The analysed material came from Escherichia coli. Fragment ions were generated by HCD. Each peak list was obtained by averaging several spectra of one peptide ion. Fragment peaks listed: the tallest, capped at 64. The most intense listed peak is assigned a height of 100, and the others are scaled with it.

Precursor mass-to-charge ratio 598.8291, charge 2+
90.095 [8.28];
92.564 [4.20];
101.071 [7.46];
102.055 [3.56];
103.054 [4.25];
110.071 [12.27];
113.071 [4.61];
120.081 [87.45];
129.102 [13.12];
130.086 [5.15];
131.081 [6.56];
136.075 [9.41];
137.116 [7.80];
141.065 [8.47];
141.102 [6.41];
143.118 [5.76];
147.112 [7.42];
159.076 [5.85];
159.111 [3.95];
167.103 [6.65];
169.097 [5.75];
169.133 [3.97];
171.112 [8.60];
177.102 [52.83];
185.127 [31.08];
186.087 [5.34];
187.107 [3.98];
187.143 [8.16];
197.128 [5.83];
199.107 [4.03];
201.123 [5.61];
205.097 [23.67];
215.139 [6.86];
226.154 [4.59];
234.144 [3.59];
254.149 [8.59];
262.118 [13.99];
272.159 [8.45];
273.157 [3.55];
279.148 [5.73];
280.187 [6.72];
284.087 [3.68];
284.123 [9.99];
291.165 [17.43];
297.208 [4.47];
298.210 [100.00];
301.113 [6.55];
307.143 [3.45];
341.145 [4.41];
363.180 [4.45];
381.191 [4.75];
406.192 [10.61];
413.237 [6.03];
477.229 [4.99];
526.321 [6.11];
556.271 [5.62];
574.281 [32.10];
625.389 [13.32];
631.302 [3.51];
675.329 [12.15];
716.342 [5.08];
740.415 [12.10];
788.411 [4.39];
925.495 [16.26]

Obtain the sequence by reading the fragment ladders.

The precursor is at m/z 598.8291, its charge is 2+, and its neutral mass is 1195.644 Da.

y series, C-terminal residue first, counted from water plus a proton (19.018):
y1 185.127: +166.109 = R(+10.01)
y2 298.210: +113.083 = L/I
y3 413.237: +115.027 = D
y4 526.321: +113.084 = L/I
y5 625.389: +99.068 = V
y6 740.415: +115.026 = D
y8 925.495: +185.080 = possibly A + N, or G + Q
MH+ exceeds the last y ion by 271.16, corresponding to an unread stretch

We read the b series from the N-terminus, starting from a proton (1.007):
b2 159.076: +158.069 = possibly A + S, or G + T
b3 272.159: +113.083 = L/I

That gives [gap 158.069]L[gap 185.080]DVLDLR(+10.01); these steps do not settle the rest. L stands for leucine or isoleucine, which have the same mass.

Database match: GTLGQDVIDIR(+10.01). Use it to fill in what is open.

158.069 = GT (calculated 158.069)
185.080 = GQ (calculated 185.080)
Whole peptide: calculated 1195.644 Da, measured 1195.644.

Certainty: 99%
What each peak is: Q immonium (101.071), a2 (131.081), b2-H2O (141.065), b2 (159.076), y1 (185.127), b3-H2O (254.149), b3 (272.159), b3 13C (273.157), y2 (298.210), internal GQD (301.113), y3 (413.237), y4 (526.321), y5 (625.389), y6 (740.415), y8 (925.495)